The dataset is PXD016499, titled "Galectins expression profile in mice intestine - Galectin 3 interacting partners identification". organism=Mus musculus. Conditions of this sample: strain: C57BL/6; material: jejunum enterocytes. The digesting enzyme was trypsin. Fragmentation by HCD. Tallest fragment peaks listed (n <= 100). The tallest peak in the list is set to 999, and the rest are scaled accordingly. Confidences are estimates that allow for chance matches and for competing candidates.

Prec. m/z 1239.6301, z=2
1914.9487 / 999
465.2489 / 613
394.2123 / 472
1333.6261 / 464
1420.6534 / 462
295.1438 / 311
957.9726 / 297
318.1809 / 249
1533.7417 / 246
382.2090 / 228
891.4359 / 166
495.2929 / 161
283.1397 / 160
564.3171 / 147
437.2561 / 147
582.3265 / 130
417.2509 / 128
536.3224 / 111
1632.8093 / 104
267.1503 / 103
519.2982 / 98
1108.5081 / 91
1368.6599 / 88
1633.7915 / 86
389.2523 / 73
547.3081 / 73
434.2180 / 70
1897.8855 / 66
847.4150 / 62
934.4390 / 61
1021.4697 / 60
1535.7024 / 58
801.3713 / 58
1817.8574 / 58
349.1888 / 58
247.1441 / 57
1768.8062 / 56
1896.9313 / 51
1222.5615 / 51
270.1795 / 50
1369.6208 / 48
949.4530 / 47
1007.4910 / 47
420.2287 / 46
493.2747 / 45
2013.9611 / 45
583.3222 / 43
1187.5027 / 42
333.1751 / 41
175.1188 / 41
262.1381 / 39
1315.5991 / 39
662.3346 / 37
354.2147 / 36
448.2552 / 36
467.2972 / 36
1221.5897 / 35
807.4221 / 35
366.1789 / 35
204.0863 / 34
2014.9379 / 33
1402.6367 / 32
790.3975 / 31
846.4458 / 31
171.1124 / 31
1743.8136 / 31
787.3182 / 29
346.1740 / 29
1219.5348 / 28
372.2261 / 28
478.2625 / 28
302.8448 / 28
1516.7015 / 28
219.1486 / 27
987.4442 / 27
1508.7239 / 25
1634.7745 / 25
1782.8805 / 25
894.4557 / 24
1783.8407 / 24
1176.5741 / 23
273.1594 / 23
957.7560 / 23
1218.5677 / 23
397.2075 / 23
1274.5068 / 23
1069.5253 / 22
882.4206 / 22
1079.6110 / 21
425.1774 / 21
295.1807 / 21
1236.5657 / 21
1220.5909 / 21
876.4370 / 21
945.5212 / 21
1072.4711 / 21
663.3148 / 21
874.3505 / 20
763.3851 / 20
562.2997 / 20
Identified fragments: 262.1381 y2+ | 333.1751 y3+ | 434.2180 y4+ | 547.3081 y5+ | 662.3346 y6+ | 790.3975 y8+ | 847.4150 y9+ | 934.4390 y10+ | 1021.4697 y11+ | 1108.5081 y12+ | 1236.5657 y13+ | 1333.6261 y14+ | 1420.6534 y15+ | 1533.7417 y16+ | 1632.8093 y17+ | 1817.8574 y19+ | 1914.9487 y20+ | 957.9726 y20++ | 1007.4910 y21++ | 295.1438 b2+ | 394.2123 b3+ | 465.2489 b4+ | 564.3171 b5+ | 846.4458 b8+ | 945.5212 b9+ | 1218.5677 y13-H2O+ | 1219.5348 y13-NH3+ | 1315.5991 y14-H2O+ | 1402.6367 y15-H2O+ | 1516.7015 y16-NH3+ | 1743.8136 y18-NH3+ | 1896.9313 y20-H2O+ | 1897.8855 y20-NH3+ | 949.4530 y20-NH3++ | 267.1503 a2+ | 437.2561 a4+ | 536.3224 a5+ | 171.1124 int. VA | 219.1486 int. FV-CO | 247.1441 int. FV | 270.1795 int. VAV | 283.1397 int. PGQ | 318.1809 int. FVA | 382.2090 int. VPGQ | 417.2509 int. FVAV | 495.2929 int. PGQVI | 582.3265 int. PGQVIS
Call: FFVAVPGQVISPQSSSGGADLTADK [99%]
Theoretical neutral mass: 2477.2438 Da; Precursor error: +0.7 ppm; Matched intensity: 77%; Backbone bonds with an ion: 20 of 24; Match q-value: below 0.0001; Protein match: C-Jun-amino-terminal kinase-interacting protein 4 (Spag9, Q58A65); Location: 1228-1252; Precursor neutral mass: 2477.246 Da